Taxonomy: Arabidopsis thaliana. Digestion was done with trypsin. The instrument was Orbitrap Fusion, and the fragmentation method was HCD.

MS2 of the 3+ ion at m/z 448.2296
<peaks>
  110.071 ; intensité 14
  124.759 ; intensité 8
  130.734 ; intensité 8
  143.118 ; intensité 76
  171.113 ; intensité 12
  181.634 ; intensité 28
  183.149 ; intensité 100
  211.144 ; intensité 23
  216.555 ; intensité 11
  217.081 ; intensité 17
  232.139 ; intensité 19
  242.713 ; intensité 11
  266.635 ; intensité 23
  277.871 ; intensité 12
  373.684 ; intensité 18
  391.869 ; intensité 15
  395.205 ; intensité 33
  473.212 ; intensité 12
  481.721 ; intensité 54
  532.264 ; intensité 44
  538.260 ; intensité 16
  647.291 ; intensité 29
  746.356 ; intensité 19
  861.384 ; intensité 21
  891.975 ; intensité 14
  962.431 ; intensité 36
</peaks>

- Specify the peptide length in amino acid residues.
  It has 12 residues.

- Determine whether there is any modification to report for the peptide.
  Modifications to report: none.

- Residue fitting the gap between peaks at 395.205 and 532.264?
  With a residue mass of 137.059, histidine (H) matches the gap of 137.059.

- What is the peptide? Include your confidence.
  1. GLPITDVDHYGR	confident, 99%

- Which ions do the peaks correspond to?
  232.139 -> y2, 395.205 -> y3, 532.264 -> y4, 266.635 -> y4²⁺, 647.291 -> y5, 746.356 -> y6, 373.684 -> y6²⁺, 861.384 -> y7, 962.431 -> y8, 481.721 -> y8²⁺, 538.260 -> y9²⁺, 171.113 -> b2, 473.212 -> y8-NH3²⁺, 143.118 -> a2, 183.149 -> internal LP-CO, 211.144 -> internal LP, 217.081 -> internal TD, 110.071 -> immonium H

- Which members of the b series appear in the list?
  b2.

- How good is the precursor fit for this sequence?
  By calculation the m/z is 448.2298, which means an error of -0.6 ppm.

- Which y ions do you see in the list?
  y2, y3, y4, y5, y6, y7, y8 and y9.

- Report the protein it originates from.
  NAD(P)H-quinone oxidoreductase subunit U, chloroplastic (ndhU, Q84VQ4), residues 88 to 99; the same sequence is also encoded elsewhere (other genes: 2).